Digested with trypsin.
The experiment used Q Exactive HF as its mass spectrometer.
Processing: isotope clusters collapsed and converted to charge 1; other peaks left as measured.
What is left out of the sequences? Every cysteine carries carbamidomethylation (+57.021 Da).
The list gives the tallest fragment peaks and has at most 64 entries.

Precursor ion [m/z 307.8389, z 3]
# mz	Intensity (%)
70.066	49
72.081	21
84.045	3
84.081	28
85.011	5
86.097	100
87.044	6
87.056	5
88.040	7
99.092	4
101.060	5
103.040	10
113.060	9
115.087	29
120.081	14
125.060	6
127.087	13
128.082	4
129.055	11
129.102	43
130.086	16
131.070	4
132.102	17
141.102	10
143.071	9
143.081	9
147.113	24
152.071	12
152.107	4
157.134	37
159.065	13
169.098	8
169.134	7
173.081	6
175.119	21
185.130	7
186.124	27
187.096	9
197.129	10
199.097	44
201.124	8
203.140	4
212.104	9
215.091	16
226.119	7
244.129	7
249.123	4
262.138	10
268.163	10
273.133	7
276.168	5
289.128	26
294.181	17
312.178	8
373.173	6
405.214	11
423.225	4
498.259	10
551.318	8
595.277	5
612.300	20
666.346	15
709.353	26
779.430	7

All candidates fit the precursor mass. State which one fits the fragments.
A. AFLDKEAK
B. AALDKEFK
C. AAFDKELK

AALDKEFK, choice B. b and y ions matched to peaks: 1 for A, 7 for B and 3 for C.

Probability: 99%
Assignments: 84.045 = imm E-H2O, 84.081 = imm K-NH3, 86.097 = imm L/I, 88.040 = imm D, 115.087 = a(2), 120.081 = imm F, 129.102 = y(1)-H2O, 130.086 = y(1)-NH3, 143.081 = b(2), 147.113 = y(1), 294.181 = y(2), 373.173 = int. DKE, 405.214 = y(3)-H2O, 423.225 = y(3), 551.318 = y(4), 666.346 = y(5), 779.430 = y(6)